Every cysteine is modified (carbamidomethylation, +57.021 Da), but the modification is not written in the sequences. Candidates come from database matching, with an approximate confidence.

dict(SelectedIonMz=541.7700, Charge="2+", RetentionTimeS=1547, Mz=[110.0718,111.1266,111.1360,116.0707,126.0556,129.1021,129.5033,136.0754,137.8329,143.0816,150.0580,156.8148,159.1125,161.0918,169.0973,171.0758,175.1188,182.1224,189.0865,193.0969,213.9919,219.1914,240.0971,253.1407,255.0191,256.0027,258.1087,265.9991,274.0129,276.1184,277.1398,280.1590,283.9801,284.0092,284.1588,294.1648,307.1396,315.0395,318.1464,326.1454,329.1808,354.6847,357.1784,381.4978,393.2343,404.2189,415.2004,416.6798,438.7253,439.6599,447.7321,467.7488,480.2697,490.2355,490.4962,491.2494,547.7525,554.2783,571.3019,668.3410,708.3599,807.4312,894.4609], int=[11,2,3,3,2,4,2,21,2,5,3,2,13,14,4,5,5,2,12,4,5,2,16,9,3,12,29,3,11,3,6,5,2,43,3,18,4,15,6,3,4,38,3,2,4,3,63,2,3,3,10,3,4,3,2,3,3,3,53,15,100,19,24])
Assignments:
* 150.0580 = y1
* 318.1464 = y3
* 415.2004 = y4
* 571.3019 = y5
* 708.3599 = y6
* 354.6847 = y6 2+
* 807.4312 = y7
* 404.2189 = y7 2+
* 894.4609 = y8
* 447.7321 = y8 2+
* 491.2494 = y9 2+
* 189.0865 = b2
* 276.1184 = b3
* 668.3410 = b6
* 554.2783 = y5-NH3
* 438.7253 = y8-H2O 2+
* 171.0758 = b2-H2O
* 258.1087 = b3-H2O
* 357.1784 = b4-H2O
* 161.0918 = a2
* 169.0973 = internal PA
* 294.1648 = internal HR
* 393.2343 = internal VHR
* 480.2697 = internal SVHR
* 110.0718 = imm(H)
Candidate: TSSVHRPPAM
Probability: 90%
Precursor error: -7.8 ppm; From protein: DNA polymerase delta subunit 3 (POLD3, Q15054); Protein positions: 421-430; Protein's organism: Homo sapiens; Observed mass: 1081.525 Da

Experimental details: Sampled organism(s): Homo sapiens. Frag. method: HCD.